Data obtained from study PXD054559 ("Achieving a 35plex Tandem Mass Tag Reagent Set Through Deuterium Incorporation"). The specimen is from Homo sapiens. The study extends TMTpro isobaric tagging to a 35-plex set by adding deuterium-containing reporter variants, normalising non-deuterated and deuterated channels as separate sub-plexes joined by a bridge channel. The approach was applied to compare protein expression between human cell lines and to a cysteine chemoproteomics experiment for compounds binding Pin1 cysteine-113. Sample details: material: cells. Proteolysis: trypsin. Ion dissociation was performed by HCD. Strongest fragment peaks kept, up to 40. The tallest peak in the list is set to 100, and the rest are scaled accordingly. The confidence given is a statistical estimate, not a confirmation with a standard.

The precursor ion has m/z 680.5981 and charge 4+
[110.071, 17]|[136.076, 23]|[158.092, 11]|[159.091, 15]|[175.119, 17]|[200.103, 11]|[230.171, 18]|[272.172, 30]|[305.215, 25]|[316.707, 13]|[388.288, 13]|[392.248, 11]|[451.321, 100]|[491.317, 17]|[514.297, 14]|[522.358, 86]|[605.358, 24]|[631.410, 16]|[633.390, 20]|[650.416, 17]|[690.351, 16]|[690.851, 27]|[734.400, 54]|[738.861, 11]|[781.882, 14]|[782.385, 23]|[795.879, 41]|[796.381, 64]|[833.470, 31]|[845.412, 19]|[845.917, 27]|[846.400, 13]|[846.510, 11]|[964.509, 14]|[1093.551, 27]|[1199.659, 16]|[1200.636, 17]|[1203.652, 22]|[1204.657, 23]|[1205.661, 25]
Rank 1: (+304.21)-SVNEVMEWMNNVM(+15.99)NAQAK(+304.21) - tentative; alternatively (+304.21)-SVNEVMEWM(+15.99)NNVMNAQAK(+304.21) - doubtful
Measured neutral mass: 2718.363 Da
Assignments for the first candidate:
[110.071, 17] <?>|[136.076, 23] <?>|[158.092, 11] <?>|[159.091, 15] <W immonium>|[175.119, 17] <?>|[200.103, 11] <int(AQ)>|[230.171, 18] <?>|[272.172, 30] <?>|[305.215, 25] <whole tag>|[316.707, 13] <?>|[388.288, 13] <?>|[392.248, 11] <b1>|[451.321, 100] <y1>|[491.317, 17] <b2>|[514.297, 14] <?>|[522.358, 86] <y2>|[605.358, 24] <b3>|[631.410, 16] <?>|[633.390, 20] <y3-NH3>|[650.416, 17] <y3>|[690.351, 16] <?>|[690.851, 27] <?>|[734.400, 54] <b4>|[738.861, 11] <?>|[781.882, 14] <?>|[782.385, 23] <?>|[795.879, 41] <?>|[796.381, 64] <?>|[833.470, 31] <b5>|[845.412, 19] <?>|[845.917, 27] <?>|[846.400, 13] <?>|[846.510, 11] <?>|[964.509, 14] <b6>|[1093.551, 27] <b7>|[1199.659, 16] <?>|[1200.636, 17] <?>|[1203.652, 22] <?>|[1204.657, 23] <?>|[1205.661, 25] <?>